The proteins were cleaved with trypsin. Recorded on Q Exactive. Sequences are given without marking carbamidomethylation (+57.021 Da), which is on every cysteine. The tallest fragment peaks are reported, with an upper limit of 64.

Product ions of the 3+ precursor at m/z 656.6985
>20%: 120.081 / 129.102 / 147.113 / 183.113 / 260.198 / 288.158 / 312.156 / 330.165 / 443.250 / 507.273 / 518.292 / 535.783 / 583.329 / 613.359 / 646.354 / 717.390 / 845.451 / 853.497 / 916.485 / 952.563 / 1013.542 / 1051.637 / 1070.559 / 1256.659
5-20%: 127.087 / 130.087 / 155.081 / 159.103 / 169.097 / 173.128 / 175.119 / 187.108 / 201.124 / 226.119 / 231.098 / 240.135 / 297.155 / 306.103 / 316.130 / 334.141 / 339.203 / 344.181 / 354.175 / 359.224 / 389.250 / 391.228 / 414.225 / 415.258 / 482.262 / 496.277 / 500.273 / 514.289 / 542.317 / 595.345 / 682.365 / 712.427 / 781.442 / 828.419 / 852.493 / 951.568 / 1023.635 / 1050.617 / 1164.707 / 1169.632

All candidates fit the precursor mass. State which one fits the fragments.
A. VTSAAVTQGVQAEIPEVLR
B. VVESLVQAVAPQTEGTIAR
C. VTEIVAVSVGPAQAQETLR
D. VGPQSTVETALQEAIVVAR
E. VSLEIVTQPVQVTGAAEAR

The answer is VTEIVAVSVGPAQAQETLR, option C.

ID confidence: 0.99
Ion assignments:
* 127.09 = int. GP-CO
* 155.08 = int. GP
* 169.10 = int. PA
* 173.13 = a_2+
* 175.12 = y_1+
* 183.11 = b_2-H2O+
* 187.11 = int. VS
* 201.12 = b_2+
* 226.12 = int. GPA
* 231.10 = int. TE
* 297.16 = int. PAQ
* 312.16 = b_3-H2O+
* 330.17 = b_3+
* 344.18 = int. TEI
* 354.18 = int. GPAQ
* 389.25 = y_3+
* 414.23 = y_7-H2O++
* 415.26 = a_4+
* 443.25 = b_4+
* 507.27 = y_9++
* 518.29 = y_4+
* 535.78 = y_10++
* 542.32 = b_5+
* 595.35 = b_6-H2O+
* 613.36 = b_6+
* 646.35 = y_5+
* 712.43 = b_7+
* 717.39 = y_6+
* 781.44 = b_8-H2O+
* 828.42 = y_7-NH3+
* 845.45 = y_7+
* 916.49 = y_8+
* 1013.54 = y_9+
* 1070.56 = y_10+
* 1169.63 = y_11+
* 1256.66 = y_12+